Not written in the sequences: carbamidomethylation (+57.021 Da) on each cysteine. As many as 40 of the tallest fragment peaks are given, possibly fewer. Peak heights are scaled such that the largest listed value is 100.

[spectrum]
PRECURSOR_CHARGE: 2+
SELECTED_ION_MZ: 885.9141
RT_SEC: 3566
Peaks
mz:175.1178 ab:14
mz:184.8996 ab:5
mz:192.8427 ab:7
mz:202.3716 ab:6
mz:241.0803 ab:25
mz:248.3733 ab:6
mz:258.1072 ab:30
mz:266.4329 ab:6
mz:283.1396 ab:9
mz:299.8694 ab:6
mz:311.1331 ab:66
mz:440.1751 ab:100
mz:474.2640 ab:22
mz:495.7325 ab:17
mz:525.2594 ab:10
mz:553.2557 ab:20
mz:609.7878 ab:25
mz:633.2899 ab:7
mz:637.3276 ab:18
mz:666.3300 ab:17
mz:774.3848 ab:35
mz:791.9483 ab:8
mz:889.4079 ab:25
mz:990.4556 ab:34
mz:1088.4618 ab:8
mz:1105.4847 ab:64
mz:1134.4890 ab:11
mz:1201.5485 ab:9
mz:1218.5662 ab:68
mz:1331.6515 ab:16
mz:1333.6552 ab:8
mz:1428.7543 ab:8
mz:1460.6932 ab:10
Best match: [-17.0265]-QAQEILDTDHYGLER (prob. 0.99)
Modifications: cyclisation to pyroglutamate on the N-terminus; Theoretical neutral mass: 1769.8220 Da; Precursor error: -4.7 ppm; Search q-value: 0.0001
Peaks accounted for:
mz,ion
175.1178,y1
258.1072,internal QE
283.1396,a3
311.1331,b3
440.1751,b4
474.2640,y4
495.7325,y8^2
525.2594,a5
553.2557,b5
609.7878,y10^2
637.3276,y5
666.3300,y11^2
774.3848,y6
889.4079,y7
990.4556,y8
1088.4618,y9-NH3
1105.4847,y9
1134.4890,b10
1201.5485,y10-NH3
1218.5662,y10
1331.6515,y11
1460.6932,y12

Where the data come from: Peptides were produced with trypsin as the protease. For these measurements the instrument was Orbitrap Fusion Lumos and fragmentation was done by HCD.